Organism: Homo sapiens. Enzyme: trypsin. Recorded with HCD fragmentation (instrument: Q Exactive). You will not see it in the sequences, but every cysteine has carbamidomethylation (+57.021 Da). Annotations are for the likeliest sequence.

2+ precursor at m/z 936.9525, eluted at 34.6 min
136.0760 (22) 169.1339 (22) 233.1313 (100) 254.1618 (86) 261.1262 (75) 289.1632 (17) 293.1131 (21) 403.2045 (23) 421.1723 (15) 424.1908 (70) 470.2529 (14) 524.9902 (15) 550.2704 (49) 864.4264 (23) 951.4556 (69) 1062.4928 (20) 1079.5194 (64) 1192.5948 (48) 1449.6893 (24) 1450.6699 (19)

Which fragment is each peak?
289.1632  y2
403.2045  y3
550.2704  y4
864.4264  y7
951.4556  y8
1079.5194  y9
1192.5948  y10
1449.6893  y12
261.1262  b2
424.1908  b3
1062.4928  y9-NH3
233.1313  a2
293.1131  int(YE)
421.1723  int(YEQ)
136.0760  immonium Y

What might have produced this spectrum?
  M[+15.9949]LYEQLQSNSLFNNR 0.99

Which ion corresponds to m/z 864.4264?
m/z 864.4264 = y7; the last 7 residues (NSLFNNR), charge 1+.

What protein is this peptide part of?
Putative ATP-dependent RNA helicase DHX57 (DHX57, Q6P158), residues 862 to 876.

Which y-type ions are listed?
y2, y3, y4, y7, y8, y9, y10 and y12.